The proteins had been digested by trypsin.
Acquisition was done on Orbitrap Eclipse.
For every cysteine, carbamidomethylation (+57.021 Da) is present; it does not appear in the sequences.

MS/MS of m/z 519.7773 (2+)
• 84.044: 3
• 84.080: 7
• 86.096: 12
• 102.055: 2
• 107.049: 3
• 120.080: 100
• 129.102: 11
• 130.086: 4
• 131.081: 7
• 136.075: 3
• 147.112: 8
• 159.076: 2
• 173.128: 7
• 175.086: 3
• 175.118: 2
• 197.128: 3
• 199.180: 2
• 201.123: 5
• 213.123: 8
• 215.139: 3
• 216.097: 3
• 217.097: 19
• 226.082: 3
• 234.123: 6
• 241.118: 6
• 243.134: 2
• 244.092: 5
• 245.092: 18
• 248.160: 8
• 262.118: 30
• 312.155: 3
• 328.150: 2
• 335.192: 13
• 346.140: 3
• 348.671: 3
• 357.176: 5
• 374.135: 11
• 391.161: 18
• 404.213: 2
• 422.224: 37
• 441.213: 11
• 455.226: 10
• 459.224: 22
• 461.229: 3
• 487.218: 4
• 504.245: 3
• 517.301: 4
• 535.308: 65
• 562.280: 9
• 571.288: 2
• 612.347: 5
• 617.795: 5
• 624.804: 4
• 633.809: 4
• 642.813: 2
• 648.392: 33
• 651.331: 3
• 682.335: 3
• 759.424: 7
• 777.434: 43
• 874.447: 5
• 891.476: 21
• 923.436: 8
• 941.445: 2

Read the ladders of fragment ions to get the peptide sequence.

The precursor m/z of 519.7773 at charge 2+ translates to a neutral mass of 1037.540 Da.

The y series goes from the C-terminus, and its starting value is water plus a proton (19.018):
y1 147.112: +128.094 = K
y2 248.160: +101.048 = T
y3 335.192: +87.032 = S
y4 422.224: +87.032 = S
y5 535.308: +113.084 = L/I
y6 648.392: +113.084 = L/I
y7 777.434: +129.042 = E
y8 891.476: +114.042 = N
Delta (MH+ - last y): 147.07 = F

b ions: N-terminus first, starting mass one proton (1.007):
b2 262.118: +261.111 = a gap that could be F + N
b3 391.161: +129.043 = E
b4 504.245: +113.084 = L/I

Answer: the peptide is FNEIISSTK, with calculated mass 1037.539 Da. The steps do not tell L from I, so the letters chosen there are not shown by the ladders.

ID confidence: secure
Assigned peaks:
| m/z | ion |
|---|---|
| 84.044 | imm. E-18 |
| 84.080 | imm. K-17 |
| 86.096 | imm. L/I |
| 102.055 | imm. E |
| 120.080 | imm. F |
| 129.102 | y1-18 |
| 130.086 | y1-17 |
| 147.112 | y1 |
| 173.128 | IS-28 internal |
| 201.123 | IS internal |
| 215.139 | EI-28 internal |
| 216.097 | NE-28 internal |
| 226.082 | NE-18 internal |
| 234.123 | a2 |
| 243.134 | EI internal |
| 244.092 | NE internal |
| 245.092 | b2-17 |
| 248.160 | y2 |
| 262.118 | b2 |
| 335.192 | y3 |
| 357.176 | NEI internal |
| 374.135 | b3-17 |
| 391.161 | b3 |
| 404.213 | y4-18 |
| 422.224 | y4 |
| 487.218 | b4-17 |
| 504.245 | b4 |
| 517.301 | y5-18 |
| 535.308 | y5 |
| 648.392 | y6 |
| 759.424 | y7-18 |
| 777.434 | y7 |
| 891.476 | y8 |